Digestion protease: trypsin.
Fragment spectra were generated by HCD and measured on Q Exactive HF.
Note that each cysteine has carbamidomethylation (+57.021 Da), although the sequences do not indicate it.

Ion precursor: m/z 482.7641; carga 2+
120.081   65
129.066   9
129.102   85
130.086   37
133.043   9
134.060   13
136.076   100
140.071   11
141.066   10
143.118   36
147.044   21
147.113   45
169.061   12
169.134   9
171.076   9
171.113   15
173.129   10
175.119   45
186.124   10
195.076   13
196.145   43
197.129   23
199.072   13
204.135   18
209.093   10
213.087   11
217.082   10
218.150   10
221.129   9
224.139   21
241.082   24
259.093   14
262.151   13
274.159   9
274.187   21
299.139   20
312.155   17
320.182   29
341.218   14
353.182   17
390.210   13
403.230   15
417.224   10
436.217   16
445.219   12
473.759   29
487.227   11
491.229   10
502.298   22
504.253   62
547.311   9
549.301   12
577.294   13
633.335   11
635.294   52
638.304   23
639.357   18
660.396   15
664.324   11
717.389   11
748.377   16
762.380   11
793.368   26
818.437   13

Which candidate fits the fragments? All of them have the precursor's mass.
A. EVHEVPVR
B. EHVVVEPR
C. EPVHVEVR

The answer is C, EPVHVEVR.

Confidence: 99%
Peaks accounted for: 175.119 y1 | 274.187 y2 | 403.230 y3 | 502.298 y4 | 639.357 y5 | 320.182 y5²⁺ | 209.093 b2-H2O | 445.219 b4-H2O | 473.759 prec-H2O²⁺